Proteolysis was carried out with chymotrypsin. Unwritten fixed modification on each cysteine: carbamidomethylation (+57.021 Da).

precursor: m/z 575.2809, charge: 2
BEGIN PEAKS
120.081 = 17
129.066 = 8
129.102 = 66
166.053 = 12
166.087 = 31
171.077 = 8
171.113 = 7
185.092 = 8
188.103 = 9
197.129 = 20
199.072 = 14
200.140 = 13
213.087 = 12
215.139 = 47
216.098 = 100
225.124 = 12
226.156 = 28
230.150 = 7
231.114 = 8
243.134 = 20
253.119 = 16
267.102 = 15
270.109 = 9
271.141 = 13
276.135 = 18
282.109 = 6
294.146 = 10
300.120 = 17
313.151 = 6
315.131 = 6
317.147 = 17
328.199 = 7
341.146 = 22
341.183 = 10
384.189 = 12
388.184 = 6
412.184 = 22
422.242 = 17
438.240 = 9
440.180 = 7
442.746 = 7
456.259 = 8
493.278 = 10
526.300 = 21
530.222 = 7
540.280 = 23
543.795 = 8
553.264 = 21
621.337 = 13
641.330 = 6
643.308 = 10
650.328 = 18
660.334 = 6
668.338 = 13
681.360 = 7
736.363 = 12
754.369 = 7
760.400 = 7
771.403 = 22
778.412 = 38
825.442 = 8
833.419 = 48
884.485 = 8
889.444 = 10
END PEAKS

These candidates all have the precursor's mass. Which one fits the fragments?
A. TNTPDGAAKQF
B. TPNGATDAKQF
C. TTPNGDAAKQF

Answer: A (TNTPDGAAKQF). Matching the b and y ions to the spectrum gives 9 for A, 5 for B and 5 for C.

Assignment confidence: secure, 99%
Explained peaks: 120.081: imm F, 166.087: y1, 188.103: a2, 199.072: b2-NH3, 216.098: b2, 270.109: internal PDG, 276.135: y2-H2O, 294.146: y2, 300.120: b3-NH3, 313.151: internal NTP, 315.131: internal DGAA, 317.147: b3, 328.199: internal AKQ, 341.146: internal PDGA, 412.184: internal PDGAA, 422.242: y3, 493.278: y4, 540.280: internal PDGAAK, 621.337: y6, 736.363: y7, 833.419: y8